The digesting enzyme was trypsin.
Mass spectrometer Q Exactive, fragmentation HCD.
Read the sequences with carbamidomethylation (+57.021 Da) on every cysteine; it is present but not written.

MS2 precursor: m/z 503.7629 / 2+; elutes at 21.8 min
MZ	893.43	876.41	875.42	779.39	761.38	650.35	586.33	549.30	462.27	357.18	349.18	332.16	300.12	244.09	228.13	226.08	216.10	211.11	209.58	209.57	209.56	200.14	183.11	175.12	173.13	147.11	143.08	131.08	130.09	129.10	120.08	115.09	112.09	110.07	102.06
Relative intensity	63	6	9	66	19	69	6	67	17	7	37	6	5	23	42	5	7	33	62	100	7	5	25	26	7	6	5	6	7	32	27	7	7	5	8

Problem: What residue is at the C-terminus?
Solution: Arginine (R).

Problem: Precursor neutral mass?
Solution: 1005.511 Da [(m/z − 1.00728) × 2].

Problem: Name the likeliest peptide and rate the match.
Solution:
1) INQ(+0.98)TSISSR (0.99)

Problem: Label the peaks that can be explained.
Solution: 112.09 is imm. R-NH3, 175.12 is y1, 200.14 is a2, 211.11 is b2-NH3, 216.10 is int NQ(+0.98)-CO, 228.13 is b2, 244.09 is int NQ(+0.98), 332.16 is y3-NH3, 349.18 is y3, 357.18 is b3, 462.27 is y4, 549.30 is y5, 650.35 is y6, 761.38 is y7-H2O, 779.39 is y7, 875.42 is y8-H2O, 876.41 is y8-NH3, 893.43 is y8

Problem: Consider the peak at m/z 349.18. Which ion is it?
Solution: mz=349.18; ion=y3; description=the last 3 residues (SSR), charge 1+